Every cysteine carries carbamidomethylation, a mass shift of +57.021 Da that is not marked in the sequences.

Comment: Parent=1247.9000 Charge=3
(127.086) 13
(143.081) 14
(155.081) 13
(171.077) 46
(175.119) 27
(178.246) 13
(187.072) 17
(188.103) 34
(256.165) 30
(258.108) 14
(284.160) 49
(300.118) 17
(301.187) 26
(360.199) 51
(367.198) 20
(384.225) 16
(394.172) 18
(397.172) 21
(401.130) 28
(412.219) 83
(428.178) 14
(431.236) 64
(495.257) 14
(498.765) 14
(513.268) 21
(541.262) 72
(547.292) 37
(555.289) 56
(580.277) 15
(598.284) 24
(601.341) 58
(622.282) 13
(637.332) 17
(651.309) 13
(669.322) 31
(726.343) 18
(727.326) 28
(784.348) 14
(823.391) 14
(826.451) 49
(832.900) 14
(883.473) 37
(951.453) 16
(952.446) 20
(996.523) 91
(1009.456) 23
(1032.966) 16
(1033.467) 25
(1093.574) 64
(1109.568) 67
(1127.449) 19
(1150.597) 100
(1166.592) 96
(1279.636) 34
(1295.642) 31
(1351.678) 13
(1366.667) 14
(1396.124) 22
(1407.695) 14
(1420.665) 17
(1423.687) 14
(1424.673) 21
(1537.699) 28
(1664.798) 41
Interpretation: AGEP(+15.99)GLQGPAGP(+15.99)P(+15.99)GEKGEP(+15.99)GDDGPSGAEGP(+15.99)P(+15.99)GPQGLAGQR (prob. 0.50); else AGEP(+15.99)GLQGPAGP(+15.99)P(+15.99)GEKGEP(+15.99)GDDGP(+15.99)SGAEGPP(+15.99)GPQGLAGQR (prob. 0.20); else something else (prob. 0.30)
Localization is not certain.
Observed mass: 3740.678 Da
Annotated peaks (top candidate):
m/z 127.086: internal-GP-CO
m/z 143.081: internal-P(+15.99)G-CO
m/z 155.081: internal-GP
m/z 171.077: internal-P(+15.99)G
m/z 175.119: y1+
m/z 187.072: internal-GE
m/z 258.108: b3+
m/z 284.160: internal-P(+15.99)GL
m/z 300.118: internal-GEP(+15.99)
m/z 360.199: y3+
m/z 401.130: internal-P(+15.99)GDD
m/z 412.219: internal-P(+15.99)GLQ
m/z 428.178: b5+
m/z 431.236: y4+
m/z 498.765: y10++
m/z 513.268: a6+
m/z 541.262: b6+
m/z 555.289: y11++
m/z 598.284: internal-P(+15.99)P(+15.99)GEKG
m/z 601.341: y6+
m/z 651.309: b7-H2O+
m/z 669.322: b7+
m/z 726.343: b8+
m/z 823.391: b9+
m/z 826.451: y8+
m/z 832.900: y18++
m/z 883.473: y9+
m/z 951.453: b11+
m/z 996.523: y10+
m/z 1032.966: y22++
m/z 1033.467: y22++ isotope
m/z 1109.568: y11+
m/z 1166.592: y12+
m/z 1295.642: y13+
m/z 1366.667: y14+
m/z 1396.124: y29++
m/z 1423.687: y15+
m/z 1664.798: y18+

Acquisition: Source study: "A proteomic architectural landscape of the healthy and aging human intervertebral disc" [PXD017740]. The biological source of the sample is Homo sapiens. Experimental condition: material: intervertebral disc; extract: 4M guanidine hydrochloride extract, tryptic peptides; fraction: high pH reversed-phase fraction 2. The protein sample was treated with trypsin for digestion. Measured on Orbitrap Fusion Lumos (HCD).